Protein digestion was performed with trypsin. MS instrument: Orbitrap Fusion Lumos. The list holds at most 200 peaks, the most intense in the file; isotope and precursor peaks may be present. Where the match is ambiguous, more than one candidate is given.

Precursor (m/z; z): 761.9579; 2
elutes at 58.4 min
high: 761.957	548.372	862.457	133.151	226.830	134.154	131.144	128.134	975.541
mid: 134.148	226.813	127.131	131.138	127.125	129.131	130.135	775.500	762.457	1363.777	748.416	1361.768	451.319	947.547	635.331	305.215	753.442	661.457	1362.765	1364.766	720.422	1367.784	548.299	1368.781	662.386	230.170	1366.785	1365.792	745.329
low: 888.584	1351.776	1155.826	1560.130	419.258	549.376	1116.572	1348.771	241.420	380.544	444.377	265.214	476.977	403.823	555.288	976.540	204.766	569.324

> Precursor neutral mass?
A neutral mass of 1521.901 Da follows from (m/z − 1.00728) × 2.

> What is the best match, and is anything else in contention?
[+304.2071]-NESINLPK[+304.2071], 99%

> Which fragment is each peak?
reporter ion: 127.125
reporter ion: 127.131
reporter ion: 128.134
reporter ion: 129.131
reporter ion: 130.135
reporter ion: 131.138
reporter ion: 131.144
reporter ion: 133.151
reporter ion: 134.148
reporter ion: 134.154
whole tag: 305.215
b1: 419.258
y1: 451.319
b2: 548.299
y2: 548.372
y2 isotope: 549.376
b3: 635.331
y3: 661.457
a4: 720.422
b4: 748.416
p-NH3++: 753.442
p++: 761.957
p++ isotope: 762.457
y4: 775.500
b5: 862.457
y5: 888.584
a6: 947.547
b6: 975.541
b6 isotope: 976.540

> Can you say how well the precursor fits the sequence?
Calculation gives m/z 761.9579, hence an error of 0.0 ppm.

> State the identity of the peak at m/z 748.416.
You are looking at b4 at m/z 748.416, which corresponds to the first 4 residues (NESI), charge 1+.

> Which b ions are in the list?
b1, b2, b3, b4, b5 and b6.